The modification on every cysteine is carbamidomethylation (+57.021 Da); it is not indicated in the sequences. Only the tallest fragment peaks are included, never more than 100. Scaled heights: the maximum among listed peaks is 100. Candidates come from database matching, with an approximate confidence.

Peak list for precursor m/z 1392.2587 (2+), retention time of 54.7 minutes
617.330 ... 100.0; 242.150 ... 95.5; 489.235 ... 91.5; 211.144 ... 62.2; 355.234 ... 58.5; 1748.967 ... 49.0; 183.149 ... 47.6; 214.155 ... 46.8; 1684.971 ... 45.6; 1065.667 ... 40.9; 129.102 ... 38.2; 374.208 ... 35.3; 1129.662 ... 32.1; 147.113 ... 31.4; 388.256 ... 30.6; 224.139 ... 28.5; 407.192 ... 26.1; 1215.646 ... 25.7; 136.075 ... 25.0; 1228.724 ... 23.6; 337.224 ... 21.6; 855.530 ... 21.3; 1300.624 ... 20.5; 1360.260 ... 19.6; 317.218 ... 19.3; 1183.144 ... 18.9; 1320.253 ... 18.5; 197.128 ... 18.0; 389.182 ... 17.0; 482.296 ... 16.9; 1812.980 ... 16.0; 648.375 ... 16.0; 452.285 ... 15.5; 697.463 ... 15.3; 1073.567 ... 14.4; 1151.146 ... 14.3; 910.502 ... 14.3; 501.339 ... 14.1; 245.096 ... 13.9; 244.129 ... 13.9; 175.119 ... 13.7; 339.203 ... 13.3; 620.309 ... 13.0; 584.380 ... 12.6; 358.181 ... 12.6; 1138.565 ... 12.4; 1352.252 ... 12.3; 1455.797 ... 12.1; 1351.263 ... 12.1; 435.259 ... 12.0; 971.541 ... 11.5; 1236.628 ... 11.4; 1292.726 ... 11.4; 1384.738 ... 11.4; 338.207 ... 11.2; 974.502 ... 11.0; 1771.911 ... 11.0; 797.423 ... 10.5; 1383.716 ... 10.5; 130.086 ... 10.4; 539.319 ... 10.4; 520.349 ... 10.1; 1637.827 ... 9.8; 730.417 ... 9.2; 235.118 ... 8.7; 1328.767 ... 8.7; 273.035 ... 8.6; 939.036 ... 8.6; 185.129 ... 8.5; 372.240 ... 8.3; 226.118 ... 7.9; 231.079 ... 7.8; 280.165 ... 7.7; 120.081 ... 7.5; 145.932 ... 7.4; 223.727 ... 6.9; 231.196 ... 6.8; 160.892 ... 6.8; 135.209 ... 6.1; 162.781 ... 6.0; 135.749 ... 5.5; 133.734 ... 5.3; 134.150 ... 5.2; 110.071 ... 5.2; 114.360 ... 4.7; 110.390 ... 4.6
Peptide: QLIPIYDKPM(+15.99)IYYPISALM(+15.99)LAGIK (confidence 0.50); QLIPIYDKPM(+15.99)IYYPISALM(+15.99)IAGIK (confidence 0.50)
What each peak is (top candidate):
147.11,y_1 +K
317.22,y_3 +GI
388.26,y_4 +A
501.34,y_5 +L
648.38,y_6 +M(+15.99)
1129.66,y_11
1292.73,y_12 +Y
1455.80,y_13 +Y
1812.98,y_16 +PM(+15.99)I
242.15,b_2 +QL
355.23,b_3 +I
452.29,b_4 +P
1215.65,b_10
129.10,y_1-H2O
130.09,y_1-NH3
584.38,y_6-CH4SO
697.46,y_7-CH4SO
855.53,y_9-CH4SO
1065.67,y_11-CH4SO
1228.72,y_12-CH4SO
1748.97,y_16-CH4SO
224.14,b_2-H2O
337.22,b_3-H2O
338.21,b_3-NH3
435.26,b_4-NH3
1637.83,b_13-NH3
214.16,a_2
1360.26,precursor-CH4SO^2
358.18,int. PM(+15.99)I
374.21,int. PIY
389.18,int. M(+15.99)LAG
407.19,int. YDK
482.30,int. PISAL
489.24,int. PIYD
617.33,int. PIYDK
136.08,immonium Y

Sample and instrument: Organism of origin: Prevotella intermedia ATCC 25611 = DSM 20706. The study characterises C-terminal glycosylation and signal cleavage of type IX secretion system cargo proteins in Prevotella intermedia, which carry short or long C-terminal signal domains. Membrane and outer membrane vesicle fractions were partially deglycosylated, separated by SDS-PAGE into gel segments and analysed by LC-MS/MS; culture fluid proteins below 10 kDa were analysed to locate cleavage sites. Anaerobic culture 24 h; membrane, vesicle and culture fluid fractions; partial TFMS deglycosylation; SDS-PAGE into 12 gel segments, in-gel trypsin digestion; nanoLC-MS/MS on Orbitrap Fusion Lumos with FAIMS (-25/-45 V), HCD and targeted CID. Conditions of this sample: strain: ATCC 25611; medium: brain-heart infusion and tryptic soy broth with hemin, vitamin K and cysteine; time: 24 h growth. Digestion was done with trypsin. The peptides were measured on Orbitrap Fusion Lumos.